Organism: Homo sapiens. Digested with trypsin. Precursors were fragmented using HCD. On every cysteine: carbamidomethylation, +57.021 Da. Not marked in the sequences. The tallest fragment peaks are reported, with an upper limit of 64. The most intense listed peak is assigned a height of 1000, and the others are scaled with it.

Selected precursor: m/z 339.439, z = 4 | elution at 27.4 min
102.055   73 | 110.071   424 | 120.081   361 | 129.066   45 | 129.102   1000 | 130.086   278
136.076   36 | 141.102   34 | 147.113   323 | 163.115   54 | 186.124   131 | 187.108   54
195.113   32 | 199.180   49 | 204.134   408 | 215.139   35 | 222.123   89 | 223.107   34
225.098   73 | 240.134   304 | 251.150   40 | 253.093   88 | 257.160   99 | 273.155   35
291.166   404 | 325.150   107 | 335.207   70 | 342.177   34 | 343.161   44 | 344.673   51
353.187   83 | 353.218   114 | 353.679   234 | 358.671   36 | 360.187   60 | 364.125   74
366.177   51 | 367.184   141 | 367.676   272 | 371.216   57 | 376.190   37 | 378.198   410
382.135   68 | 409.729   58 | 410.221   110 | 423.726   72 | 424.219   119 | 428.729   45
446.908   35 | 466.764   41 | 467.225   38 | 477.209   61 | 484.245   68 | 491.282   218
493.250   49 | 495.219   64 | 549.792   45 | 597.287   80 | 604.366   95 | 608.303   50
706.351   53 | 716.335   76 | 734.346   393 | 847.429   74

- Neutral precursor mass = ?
  1353.727 Da. Working: subtract the proton mass 1.00728 from the m/z, then multiply by 4.

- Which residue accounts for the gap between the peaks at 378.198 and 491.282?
  The residue matching the gap of 113.084 is leucine or isoleucine (L/I), residue mass 113.084.

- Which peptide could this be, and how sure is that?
  QKIEDHLLSSGK (confidence 0.99)

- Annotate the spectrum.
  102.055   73 E immonium | 110.071   424 H immonium | 120.081   361 b2-18^2 | 129.066   45 ? | 129.102   1000 y1-18 | 130.086   278 y1-17
136.076   36 ? | 141.102   34 ? | 147.113   323 y1 | 163.115   54 ? | 186.124   131 y2-18 | 187.108   54 y2-17
195.113   32 ? | 199.180   49 ? | 204.134   408 y2 | 215.139   35 ? | 222.123   89 ? | 223.107   34 ?
225.098   73 internal DH-28 | 240.134   304 b2-17 | 251.150   40 internal HL | 253.093   88 internal DH | 257.160   99 b2 | 273.155   35 y3-18
291.166   404 y3 | 325.150   107 ? | 335.207   70 ? | 342.177   34 ? | 343.161   44 ? | 344.673   51 ?
353.187   83 ? | 353.218   114 b3-17 | 353.679   234 ? | 358.671   36 ? | 360.187   60 y4-18 | 364.125   74 internal EDH-18
366.177   51 internal DHL | 367.184   141 b6-18^2 | 367.676   272 b6-17^2 | 371.216   57 y7^2 | 376.190   37 b6^2 | 378.198   410 y4
382.135   68 internal EDH | 409.729   58 ? | 410.221   110 ? | 423.726   72 b7-18^2 | 424.219   119 b7-17^2 | 428.729   45 y8^2
446.908   35 ? | 466.764   41 ? | 467.225   38 ? | 477.209   61 ? | 484.245   68 y9-18^2 | 491.282   218 y5
493.250   49 y9^2 | 495.219   64 internal IEDH | 549.792   45 y10^2 | 597.287   80 b5-17 | 604.366   95 y6 | 608.303   50 ?
706.351   53 ? | 716.335   76 ? | 734.346   393 b6-17 | 847.429   74 b7-17

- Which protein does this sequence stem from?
  Tumor necrosis factor receptor superfamily member 10B (TNFRSF10B, O14763), residues 416 to 427.

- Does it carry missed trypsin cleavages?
  No cut occurred after K2, so the count is 1.

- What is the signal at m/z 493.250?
  For m/z 493.250, the assignment is y9^2: the last 9 residues (EDHLLSSGK), charge 2+.

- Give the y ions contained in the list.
  y1, y2, y3, y4, y5, y6, y7, y8, y9 and y10.